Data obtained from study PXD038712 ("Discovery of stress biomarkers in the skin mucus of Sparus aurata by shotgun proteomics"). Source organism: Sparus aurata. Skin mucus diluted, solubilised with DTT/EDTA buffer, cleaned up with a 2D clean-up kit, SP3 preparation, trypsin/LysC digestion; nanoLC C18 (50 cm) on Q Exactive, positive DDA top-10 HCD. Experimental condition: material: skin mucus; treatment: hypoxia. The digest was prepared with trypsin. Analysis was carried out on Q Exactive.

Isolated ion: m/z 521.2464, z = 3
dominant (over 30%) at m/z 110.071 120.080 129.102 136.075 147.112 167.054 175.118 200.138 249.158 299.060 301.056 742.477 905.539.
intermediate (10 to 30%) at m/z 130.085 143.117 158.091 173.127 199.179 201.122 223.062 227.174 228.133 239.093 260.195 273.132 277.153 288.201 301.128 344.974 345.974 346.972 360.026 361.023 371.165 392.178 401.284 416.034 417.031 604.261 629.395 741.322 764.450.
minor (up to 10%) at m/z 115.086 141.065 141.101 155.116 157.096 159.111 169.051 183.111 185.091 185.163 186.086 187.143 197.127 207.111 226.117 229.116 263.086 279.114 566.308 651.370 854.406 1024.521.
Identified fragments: 175.118 (y1 +R) | 604.261 (y5) | 741.322 (y6 +H) | 371.165 (y6(2+)) | 854.406 (y7 +I) | 186.086 (b2 +NA) | 158.091 (a2) | 110.071 (Imm-H) | 120.080 (Imm-F)
Peptide call: NAFMMLIHADQDR
Assignment confidence: very likely, 90%
PTMs: none
Formula: C66H104N20O20S2
Calculated mass: 1560.7177 Da
Cleavages seen: 5 of 12
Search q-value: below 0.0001
Source protein: Coatomer subunit beta (COPB1, A0A671UWT9)
Precursor neutral mass: 1560.717 Da
Order not fixed by the main ion series: N1-A2, F3-L6, A9-D12